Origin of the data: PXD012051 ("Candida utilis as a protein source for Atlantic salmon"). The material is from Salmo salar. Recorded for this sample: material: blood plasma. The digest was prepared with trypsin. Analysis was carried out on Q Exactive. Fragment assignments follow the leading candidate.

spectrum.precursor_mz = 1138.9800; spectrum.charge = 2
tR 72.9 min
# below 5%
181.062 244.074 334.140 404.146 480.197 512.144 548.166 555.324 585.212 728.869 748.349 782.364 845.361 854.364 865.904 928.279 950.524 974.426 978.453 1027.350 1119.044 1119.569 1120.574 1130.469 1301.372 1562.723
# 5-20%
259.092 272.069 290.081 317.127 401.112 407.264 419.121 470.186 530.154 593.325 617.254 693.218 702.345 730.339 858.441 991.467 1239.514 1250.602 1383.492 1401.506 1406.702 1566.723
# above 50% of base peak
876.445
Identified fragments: y3 407.264 | y5 593.325 | y8 876.445 | y9 991.467 | y10 1119.569 | y11 1250.602 | y13 1406.702 | y14 1566.723 | b2 290.081 | b3 419.121 | b4 548.166 | b7 928.279 | b8 1027.350 | b11 1401.506 | y8-H2O 858.441 | b2-H2O 272.069 | b3-H2O 401.112 | b4-H2O 530.154 | b5-H2O 693.218 | b11-H2O 1383.492 | p-NH3 2+ 1130.469 | internal EE 259.092 | internal C[+57.0215]GV 317.127 | internal GEF 334.140 | internal PGEGE 470.186 | internal PGEGEF 617.254 | y10 M+1 1120.574
First choice: EC[+57.0215]EEYC[+57.0215]GVMKDPGEGEFLK
How sure: almost certain
Other contenders: n/a
Theoretical neutral mass: 2275.9436 Da; Precursor error: +0.8 ppm; Intensity explained: 83%; Bond coverage: 12 of 18; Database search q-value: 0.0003; Protein: Protein AMBP (LOC100136563, A0A1S3LTS1); Location: 336-354; Organism: Salmo salar; Stretches of unproven order: E1-C2, P12-E14, G15-E16, F17-K19